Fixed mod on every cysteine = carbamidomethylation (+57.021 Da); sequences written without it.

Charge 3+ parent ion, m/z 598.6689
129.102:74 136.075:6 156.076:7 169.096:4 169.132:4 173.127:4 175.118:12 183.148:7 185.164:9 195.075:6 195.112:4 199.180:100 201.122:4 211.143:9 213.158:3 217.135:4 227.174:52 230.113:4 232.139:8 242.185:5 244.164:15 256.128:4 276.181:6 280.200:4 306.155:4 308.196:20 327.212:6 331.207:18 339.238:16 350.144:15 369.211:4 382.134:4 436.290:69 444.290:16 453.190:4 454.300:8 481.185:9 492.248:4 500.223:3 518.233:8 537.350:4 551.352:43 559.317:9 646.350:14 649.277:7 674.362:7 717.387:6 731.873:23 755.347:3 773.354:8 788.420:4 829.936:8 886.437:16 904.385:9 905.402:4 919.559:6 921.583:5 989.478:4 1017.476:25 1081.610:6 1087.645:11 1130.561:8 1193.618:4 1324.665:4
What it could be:
* LLMPDHPAPSALPPLKP (0.90)
PTMs: none | Chemical formula: C84H136N20O21S | Calculated monoisotopic mass: 1792.9910 Da | Mass error: -3.4 ppm | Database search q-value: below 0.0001 | Protein: Ferredoxin, 2Fe-2S (NITMOv2_1137, A0A0K2G9D9) | Position in protein: 100-116
Peak annotations: a2 199.180; b2 227.174; y2 244.164; internal APS 256.128; y5 2+ 276.181; internal HPA 306.155; internal LPP 308.196; y3-H2O 339.238; internal PDH 350.144; internal PSAL 369.211; y4-H2O 436.290; y4 454.300; internal MPDH 481.185; internal PDHPA 518.233; y5 551.352; y9 919.559; y11 1087.645; b11 1130.561

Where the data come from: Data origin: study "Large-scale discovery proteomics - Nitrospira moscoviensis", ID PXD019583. In terms of species, the sample is from Nitrospira moscoviensis. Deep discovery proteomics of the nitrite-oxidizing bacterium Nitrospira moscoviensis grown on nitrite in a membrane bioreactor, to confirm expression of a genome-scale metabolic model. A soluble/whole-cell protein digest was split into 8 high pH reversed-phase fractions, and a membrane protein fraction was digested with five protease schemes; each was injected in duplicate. Experimental condition: run type: fraction series; strain: M-1; genome: NZ_CP011801.1; material: cells; medium: NOB mineral salts medium with nitrite; setting: membrane bioreactor, steady state; extract: soluble protein fraction, high pH reversed-phase fractionated; fraction: high pH fraction 6. Proteolytic enzyme: trypsin. Recorded on Q Exactive.